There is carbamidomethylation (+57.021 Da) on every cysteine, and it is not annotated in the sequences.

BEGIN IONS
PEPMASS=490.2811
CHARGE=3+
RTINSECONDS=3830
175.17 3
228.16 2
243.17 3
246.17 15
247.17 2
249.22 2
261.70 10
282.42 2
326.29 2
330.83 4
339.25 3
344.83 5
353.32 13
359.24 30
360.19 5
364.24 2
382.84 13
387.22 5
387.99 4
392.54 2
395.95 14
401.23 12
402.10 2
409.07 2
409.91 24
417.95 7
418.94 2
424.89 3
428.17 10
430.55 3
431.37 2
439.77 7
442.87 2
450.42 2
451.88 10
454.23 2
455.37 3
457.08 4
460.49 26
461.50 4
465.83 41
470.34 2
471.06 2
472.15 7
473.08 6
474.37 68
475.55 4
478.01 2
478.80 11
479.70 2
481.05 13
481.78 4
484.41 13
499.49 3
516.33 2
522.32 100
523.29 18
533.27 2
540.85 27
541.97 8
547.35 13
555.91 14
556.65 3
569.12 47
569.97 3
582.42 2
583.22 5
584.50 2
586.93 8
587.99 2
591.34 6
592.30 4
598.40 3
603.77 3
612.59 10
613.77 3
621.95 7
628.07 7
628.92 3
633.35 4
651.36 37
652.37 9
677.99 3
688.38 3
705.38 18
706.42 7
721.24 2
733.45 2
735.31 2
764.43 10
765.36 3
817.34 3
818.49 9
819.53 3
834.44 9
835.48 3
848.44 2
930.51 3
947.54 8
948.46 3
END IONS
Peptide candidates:
* IIHQVNLEYLAR	0.99
Formula: C67H109N19O18; Calculated monoisotopic mass: 1467.8198 Da; Mass error: +1.1 ppm; Share of listed intensity explained: 54%; Bonds covered: 8 of 11; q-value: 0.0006; Precursor neutral mass: 1467.821 Da; Cleavage: one end was not made by the enzyme; Residues whose order the peaks leave open: I1-H3, Q4-V5
Assigned peaks: 175.17 -> y1; 228.16 -> y2-H2O; 246.17 -> y2; 261.70 -> y4++; 353.32 -> b6++; 359.24 -> y3; 360.19 -> y3 13C; 364.24 -> b3; 382.84 -> y6++; 401.23 -> b7-NH3++ or b7-H2O++; 409.91 -> b7++; 439.77 -> y7++; 474.37 -> b8++; 484.41 -> parent-H2O+++; 522.32 -> y4; 523.29 -> y4 13C; 555.91 -> b9++; 591.34 -> b5; 612.59 -> b10++; 633.35 -> y5-H2O; 651.36 -> y5; 652.37 -> y5 13C; 705.38 -> b6; 706.42 -> b6 13C; 764.43 -> y6; 765.36 -> y6 13C; 818.49 -> b7; 819.53 -> b7 13C; 947.54 -> b8; 948.46 -> b8 13C

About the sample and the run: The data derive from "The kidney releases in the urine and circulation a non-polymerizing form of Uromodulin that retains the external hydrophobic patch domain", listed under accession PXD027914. Biological source: Homo sapiens. Sample conditions: method: Orbitrap Fusion Lumos, trypsin digest, CID. The proteins were cleaved with trypsin. Fragment ions were generated by CID. Expect fragment mass errors of up to 0.5 m/z.